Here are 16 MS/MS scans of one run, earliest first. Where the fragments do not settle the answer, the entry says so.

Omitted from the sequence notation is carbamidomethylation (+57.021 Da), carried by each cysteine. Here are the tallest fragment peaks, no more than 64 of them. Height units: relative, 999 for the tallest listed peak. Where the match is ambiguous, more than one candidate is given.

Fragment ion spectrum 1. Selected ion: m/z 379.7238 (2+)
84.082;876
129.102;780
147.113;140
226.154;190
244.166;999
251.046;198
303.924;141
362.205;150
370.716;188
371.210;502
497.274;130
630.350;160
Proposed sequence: KDGTLPK (85%)
Molecular formula: C33H59N9O11 | Monoisotopic mass: 757.4334 Da | Cleavages seen: 3 of 6 | Measured neutral mass: 757.433 Da
Fragment annotation: 84.082 -> immonium K-NH3 | 129.102 -> y(1)-H2O | 147.113 -> y(1) | 226.154 -> y(2)-H2O | 244.166 -> y(2) | 370.716 -> precursor-H2O^2 | 371.210 -> precursor-NH3^2 | 497.274 -> b(5)-H2O | 630.350 -> y(6)

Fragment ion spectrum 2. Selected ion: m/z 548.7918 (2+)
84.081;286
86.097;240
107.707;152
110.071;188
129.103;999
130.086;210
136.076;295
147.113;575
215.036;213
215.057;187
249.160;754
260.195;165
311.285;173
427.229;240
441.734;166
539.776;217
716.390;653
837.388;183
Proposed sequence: unassigned
Measured neutral mass: 1095.569 Da

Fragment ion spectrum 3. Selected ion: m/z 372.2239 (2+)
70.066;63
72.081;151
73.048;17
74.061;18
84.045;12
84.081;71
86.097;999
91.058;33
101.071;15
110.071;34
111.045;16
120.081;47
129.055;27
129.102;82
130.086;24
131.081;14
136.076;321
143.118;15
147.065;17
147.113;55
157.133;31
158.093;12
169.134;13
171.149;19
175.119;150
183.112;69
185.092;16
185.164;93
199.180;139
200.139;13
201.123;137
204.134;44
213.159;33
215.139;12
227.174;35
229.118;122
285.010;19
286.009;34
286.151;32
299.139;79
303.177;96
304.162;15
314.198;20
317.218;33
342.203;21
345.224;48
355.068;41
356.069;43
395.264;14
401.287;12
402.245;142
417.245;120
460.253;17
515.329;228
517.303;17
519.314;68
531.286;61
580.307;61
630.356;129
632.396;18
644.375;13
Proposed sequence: not identified
Measured neutral mass: 742.433 Da

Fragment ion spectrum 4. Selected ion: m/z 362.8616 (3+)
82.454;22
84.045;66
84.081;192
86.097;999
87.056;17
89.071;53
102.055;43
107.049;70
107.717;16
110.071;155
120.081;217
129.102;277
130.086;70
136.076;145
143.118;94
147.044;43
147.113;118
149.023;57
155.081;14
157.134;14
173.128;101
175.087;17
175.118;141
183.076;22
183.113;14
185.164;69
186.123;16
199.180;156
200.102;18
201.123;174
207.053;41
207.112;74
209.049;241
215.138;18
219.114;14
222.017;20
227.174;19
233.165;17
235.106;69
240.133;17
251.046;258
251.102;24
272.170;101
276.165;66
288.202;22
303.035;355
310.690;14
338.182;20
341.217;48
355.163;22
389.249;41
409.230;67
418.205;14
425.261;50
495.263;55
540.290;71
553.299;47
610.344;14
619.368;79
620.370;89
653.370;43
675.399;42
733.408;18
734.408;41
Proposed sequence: AQSFIDHIR (85%)
Molecular formula: C48H75N15O14 | Monoisotopic mass: 1085.5618 Da | Cleavages seen: 6 of 8 | Measured neutral mass: 1085.563 Da
Fragment annotation: 84.045 -> immonium Q-NH3 | 86.097 -> immonium L/I | 110.071 -> immonium H | 120.081 -> immonium F | 175.118 -> y(1) | 183.076 -> b(2)-NH3 | 200.102 -> b(2) | 288.202 -> y(2) | 425.261 -> y(3) | 540.290 -> y(4) | 653.370 -> y(5)

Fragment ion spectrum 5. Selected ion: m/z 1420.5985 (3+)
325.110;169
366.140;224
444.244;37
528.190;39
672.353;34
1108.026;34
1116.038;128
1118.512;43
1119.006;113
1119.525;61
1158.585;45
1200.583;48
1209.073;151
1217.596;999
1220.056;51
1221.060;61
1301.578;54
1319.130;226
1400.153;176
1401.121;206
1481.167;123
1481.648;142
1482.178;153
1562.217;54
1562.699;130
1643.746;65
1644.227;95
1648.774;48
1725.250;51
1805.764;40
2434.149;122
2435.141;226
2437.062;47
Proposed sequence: unidentified
Measured neutral mass: 4258.774 Da

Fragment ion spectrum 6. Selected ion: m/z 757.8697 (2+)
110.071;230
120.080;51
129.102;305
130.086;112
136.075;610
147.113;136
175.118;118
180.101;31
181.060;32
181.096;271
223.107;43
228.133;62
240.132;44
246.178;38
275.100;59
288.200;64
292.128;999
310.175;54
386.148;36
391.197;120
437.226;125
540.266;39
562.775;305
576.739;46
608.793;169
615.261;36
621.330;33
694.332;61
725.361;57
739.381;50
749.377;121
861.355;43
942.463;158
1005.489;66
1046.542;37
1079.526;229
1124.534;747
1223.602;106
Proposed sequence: none found
Measured neutral mass: 1513.725 Da

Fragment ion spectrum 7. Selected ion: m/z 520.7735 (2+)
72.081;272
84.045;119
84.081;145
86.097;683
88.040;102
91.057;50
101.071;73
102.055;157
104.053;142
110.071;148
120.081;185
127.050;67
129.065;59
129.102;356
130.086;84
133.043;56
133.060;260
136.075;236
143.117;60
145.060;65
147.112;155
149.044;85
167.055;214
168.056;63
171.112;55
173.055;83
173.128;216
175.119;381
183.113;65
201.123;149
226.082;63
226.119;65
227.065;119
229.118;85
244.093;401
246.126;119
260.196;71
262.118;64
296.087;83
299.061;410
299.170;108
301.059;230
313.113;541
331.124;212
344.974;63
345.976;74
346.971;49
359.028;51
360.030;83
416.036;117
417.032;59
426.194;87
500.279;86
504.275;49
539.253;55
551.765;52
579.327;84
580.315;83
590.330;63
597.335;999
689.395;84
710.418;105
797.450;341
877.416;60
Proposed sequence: DQSLPPLDR (85%)
Molecular formula: C44H73N13O16 | Monoisotopic mass: 1039.5298 Da | Cleavages seen: 5 of 8 | Measured neutral mass: 1039.532 Da
Fragment annotation: 84.045 -> immonium Q-NH3 | 86.097 -> immonium L/I | 88.040 -> a(1) | 101.071 -> immonium Q | 173.128 -> int. SL-CO | 175.119 -> y(1) | 183.113 -> int. SL-H2O | 201.123 -> int. SL | 226.082 -> b(2)-H2O | 227.065 -> b(2)-NH3 | 229.118 -> int. LD | 244.093 -> b(2) | 299.170 -> y(5)^2 | 313.113 -> b(3)-H2O | 331.124 -> b(3) | 426.194 -> b(4)-H2O | 500.279 -> y(4) | 579.327 -> y(5)-H2O | 597.335 -> y(5) | 710.418 -> y(6) | 797.450 -> y(7)

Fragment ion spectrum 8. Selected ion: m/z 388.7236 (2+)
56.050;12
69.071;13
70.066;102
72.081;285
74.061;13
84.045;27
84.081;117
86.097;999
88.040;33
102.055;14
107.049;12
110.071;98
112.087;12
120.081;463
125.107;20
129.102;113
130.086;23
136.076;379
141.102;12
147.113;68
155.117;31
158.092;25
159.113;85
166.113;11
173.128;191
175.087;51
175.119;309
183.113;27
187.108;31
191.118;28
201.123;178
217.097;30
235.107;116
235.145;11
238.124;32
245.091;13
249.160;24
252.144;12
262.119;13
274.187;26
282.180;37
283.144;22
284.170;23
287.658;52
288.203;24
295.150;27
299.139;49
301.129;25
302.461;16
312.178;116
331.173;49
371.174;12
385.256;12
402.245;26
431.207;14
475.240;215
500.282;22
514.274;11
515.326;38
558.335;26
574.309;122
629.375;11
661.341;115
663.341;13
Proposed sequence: no confident match
Measured neutral mass: 775.433 Da

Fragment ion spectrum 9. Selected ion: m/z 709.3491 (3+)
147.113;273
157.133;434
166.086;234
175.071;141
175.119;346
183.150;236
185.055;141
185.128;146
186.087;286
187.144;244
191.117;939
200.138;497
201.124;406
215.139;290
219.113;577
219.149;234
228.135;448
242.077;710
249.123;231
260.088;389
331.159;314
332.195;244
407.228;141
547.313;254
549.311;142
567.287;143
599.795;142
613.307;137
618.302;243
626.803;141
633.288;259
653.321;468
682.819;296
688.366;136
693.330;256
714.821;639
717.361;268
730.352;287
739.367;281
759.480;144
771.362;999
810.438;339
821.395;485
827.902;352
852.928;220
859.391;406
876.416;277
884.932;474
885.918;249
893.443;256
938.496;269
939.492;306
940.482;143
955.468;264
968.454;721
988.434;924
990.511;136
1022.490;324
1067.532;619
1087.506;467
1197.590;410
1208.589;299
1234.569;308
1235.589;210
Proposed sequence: LGFVTPFEHQEYM[+15.9949]VGIDK (30%)
Measured neutral mass: 2125.025 Da
Fragment annotation: 147.113 -> y(1) | 618.302 -> y(10)^2 | 682.819 -> y(11)^2 | 876.416 -> b(15)^2 | 1235.589 -> y(10)

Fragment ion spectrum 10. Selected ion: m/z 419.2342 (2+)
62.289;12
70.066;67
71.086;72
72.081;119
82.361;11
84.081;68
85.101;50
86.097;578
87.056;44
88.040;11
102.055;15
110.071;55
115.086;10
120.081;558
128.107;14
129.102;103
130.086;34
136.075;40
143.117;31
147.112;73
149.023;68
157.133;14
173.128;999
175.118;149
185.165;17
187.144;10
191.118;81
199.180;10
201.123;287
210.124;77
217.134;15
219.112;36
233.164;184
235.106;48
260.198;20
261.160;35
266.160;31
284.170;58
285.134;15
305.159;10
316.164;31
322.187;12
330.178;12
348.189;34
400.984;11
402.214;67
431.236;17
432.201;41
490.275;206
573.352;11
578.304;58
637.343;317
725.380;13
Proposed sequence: SLFAPFR (30%)
Measured neutral mass: 836.454 Da
Fragment annotation: 70.066 -> immonium P | 86.097 -> immonium L/I | 120.081 -> immonium F | 173.128 -> a(2) | 175.118 -> y(1) | 191.118 -> int. FA-CO | 201.123 -> b(2) | 219.112 -> int. FA | 233.164 -> int. LF-CO | 261.160 -> int. LF | 305.159 -> y(2)-NH3 | 316.164 -> int. FAP | 322.187 -> y(2) | 330.178 -> b(3)-H2O | 348.189 -> b(3) | 402.214 -> y(3)-NH3 | 490.275 -> y(4) | 637.343 -> y(5)

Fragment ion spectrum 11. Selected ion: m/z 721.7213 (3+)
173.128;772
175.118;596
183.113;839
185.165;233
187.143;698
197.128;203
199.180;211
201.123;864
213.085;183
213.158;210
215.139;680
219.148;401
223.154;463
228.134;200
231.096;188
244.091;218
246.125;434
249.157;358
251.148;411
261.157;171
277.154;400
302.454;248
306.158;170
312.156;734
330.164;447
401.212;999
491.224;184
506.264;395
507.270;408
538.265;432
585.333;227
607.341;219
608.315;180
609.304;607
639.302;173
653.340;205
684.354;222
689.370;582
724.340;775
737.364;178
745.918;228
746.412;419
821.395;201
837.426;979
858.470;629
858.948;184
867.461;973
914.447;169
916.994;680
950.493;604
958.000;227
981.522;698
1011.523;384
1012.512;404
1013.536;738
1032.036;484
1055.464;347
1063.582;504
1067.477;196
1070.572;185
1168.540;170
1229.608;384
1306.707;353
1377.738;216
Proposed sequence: no confident match
Measured neutral mass: 2162.142 Da
Some peaks fit a peptide that may have been co-isolated: VTEVNELADKLLLDAHPER/3 at m/z 721.39, with 175.118 -> y(1) | 201.123 -> b(2) | 330.164 -> b(3) | 401.212 -> y(3) | 724.340 -> y(6) | 837.426 -> y(7) | 1306.707 -> y(11)

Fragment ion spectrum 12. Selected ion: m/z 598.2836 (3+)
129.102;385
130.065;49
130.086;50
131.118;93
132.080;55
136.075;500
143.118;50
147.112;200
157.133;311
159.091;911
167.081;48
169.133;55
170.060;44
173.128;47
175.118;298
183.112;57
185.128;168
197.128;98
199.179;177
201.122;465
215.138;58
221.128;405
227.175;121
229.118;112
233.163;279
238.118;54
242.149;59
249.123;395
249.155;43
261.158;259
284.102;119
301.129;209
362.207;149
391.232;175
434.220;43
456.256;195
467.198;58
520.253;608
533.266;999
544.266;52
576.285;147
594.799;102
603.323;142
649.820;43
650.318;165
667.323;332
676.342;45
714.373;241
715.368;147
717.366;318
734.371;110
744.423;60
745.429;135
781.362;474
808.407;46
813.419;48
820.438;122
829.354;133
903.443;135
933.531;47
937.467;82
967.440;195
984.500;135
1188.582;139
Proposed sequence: unidentified
Measured neutral mass: 1791.829 Da

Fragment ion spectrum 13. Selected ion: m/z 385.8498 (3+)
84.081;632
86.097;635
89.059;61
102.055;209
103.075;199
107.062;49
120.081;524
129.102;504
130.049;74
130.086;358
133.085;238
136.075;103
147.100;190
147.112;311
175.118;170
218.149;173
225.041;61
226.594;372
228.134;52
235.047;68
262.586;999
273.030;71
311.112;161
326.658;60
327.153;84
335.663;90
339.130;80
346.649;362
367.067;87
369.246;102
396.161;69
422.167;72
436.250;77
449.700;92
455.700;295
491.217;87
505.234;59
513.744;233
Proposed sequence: unknown
Measured neutral mass: 1154.528 Da

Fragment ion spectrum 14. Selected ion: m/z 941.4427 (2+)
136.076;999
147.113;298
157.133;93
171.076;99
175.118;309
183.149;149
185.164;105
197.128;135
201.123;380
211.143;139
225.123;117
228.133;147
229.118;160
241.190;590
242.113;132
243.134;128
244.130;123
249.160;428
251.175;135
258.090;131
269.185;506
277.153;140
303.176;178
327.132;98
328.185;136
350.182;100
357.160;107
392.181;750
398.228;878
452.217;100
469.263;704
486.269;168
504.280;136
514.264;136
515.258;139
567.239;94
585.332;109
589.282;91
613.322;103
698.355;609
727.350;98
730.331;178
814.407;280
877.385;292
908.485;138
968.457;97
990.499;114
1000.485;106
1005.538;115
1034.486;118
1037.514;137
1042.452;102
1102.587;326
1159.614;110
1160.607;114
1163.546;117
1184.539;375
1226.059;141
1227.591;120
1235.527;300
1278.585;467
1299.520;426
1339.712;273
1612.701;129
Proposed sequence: unidentified
Measured neutral mass: 1880.871 Da

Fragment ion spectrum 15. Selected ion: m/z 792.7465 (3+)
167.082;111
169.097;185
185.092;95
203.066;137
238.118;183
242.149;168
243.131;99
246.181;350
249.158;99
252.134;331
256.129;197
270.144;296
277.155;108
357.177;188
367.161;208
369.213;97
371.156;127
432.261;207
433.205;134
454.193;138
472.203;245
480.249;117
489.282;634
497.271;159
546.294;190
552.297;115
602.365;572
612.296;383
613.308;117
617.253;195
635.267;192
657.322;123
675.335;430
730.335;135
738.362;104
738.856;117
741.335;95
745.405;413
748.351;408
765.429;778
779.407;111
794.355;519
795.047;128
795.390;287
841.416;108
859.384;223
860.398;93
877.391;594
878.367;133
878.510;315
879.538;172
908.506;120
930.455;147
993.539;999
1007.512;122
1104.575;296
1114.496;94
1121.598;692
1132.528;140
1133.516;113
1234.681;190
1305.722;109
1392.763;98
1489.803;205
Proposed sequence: no confident match
Measured neutral mass: 2375.218 Da

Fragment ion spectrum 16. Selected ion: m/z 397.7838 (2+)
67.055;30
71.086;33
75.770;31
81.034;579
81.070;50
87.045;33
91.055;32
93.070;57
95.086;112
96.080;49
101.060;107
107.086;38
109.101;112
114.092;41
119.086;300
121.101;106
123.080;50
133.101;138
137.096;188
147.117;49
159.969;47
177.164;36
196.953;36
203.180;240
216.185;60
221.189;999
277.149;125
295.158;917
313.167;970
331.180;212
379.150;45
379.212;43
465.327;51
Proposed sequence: no peptide assigned
Measured neutral mass: 793.553 Da

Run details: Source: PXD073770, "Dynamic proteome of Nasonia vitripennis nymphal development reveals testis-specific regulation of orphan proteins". Organism: Nasonia vitripennis. Protease: trypsin. The mass spectrometer was Q Exactive HF.